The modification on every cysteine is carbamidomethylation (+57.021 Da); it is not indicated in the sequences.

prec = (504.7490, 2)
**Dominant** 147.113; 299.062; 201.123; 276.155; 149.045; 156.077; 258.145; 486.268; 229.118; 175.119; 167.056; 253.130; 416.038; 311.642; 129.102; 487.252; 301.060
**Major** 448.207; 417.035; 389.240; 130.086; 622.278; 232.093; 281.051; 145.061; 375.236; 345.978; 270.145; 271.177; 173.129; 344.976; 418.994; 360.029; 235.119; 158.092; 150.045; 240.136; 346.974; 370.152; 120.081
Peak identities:
y1: 156.077
y2: 253.130
y5: 622.278
y5^2: 311.642
y8^2: 448.207
b2: 201.123
y2-H2O: 235.119
b3-H2O: 270.145
a2: 173.129
internal HMT: 370.152
Assignment: LSSVHMTPH
Certainty: high, 99%
Elemental formula: C43H69N13O13S | Monoisotopic mass: 1007.4859 Da | Explained intensity: 25% | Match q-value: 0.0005 | Protein match: Cystatin fetuin-B-type domain-containing protein (A0A8P4G3X5) | Location: 64-72 | Species: Dicentrarchus labrax | Observed mass: 1007.483 Da | Order not fixed by the main ion series: S3-V4, H5-T7

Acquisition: The material is from Dicentrarchus labrax. Conditions of this sample: material: blood serum. The proteins had been digested by trypsin. Analysis was carried out on Orbitrap Exploris 480.